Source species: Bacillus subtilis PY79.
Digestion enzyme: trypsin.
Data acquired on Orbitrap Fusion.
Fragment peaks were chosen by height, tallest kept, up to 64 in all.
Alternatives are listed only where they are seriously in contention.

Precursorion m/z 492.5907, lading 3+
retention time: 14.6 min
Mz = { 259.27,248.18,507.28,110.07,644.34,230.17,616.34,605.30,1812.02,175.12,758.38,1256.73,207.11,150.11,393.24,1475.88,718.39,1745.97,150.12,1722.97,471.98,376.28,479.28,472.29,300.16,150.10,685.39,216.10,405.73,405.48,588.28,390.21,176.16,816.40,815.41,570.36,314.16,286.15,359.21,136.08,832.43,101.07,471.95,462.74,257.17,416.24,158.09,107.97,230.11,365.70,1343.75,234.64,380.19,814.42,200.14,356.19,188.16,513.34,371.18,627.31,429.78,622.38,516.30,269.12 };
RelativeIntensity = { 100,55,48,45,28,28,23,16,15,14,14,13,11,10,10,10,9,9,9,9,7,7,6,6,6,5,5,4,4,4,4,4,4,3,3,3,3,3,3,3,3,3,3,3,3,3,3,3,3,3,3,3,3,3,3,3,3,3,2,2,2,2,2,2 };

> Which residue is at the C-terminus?
Arginine [R].

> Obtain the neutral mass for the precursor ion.
First m/z − 1.00728, then × 3: 1474.750 Da.

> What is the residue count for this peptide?
Residue count: 10.

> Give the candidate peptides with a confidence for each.
[TMT6plex]-YNHNLNTSQR (very strong)

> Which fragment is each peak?
175.12 -> y1, 390.21 -> y3, 605.30 -> y5, 718.39 -> y6, 832.43 -> y7, 393.24 -> b1, 507.28 -> b2, 644.34 -> b3, 758.38 -> b4, 158.09 -> y1-17, 286.15 -> y2-17, 588.28 -> y5-17, 814.42 -> y7-18, 627.31 -> b3-17, 314.16 -> b3-17^2, 371.18 -> b4-17^2, 479.28 -> a2, 616.34 -> a3, 101.07 -> imm. Q, 110.07 -> imm. H, 136.08 -> imm. Y, 230.17 -> tag ion

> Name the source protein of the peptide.
Biotin synthase (bioB, P53557), residues 163 to 172.

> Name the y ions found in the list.
y1, y3, y5, y6 and y7.

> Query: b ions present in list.
b1, b2, b3 and b4.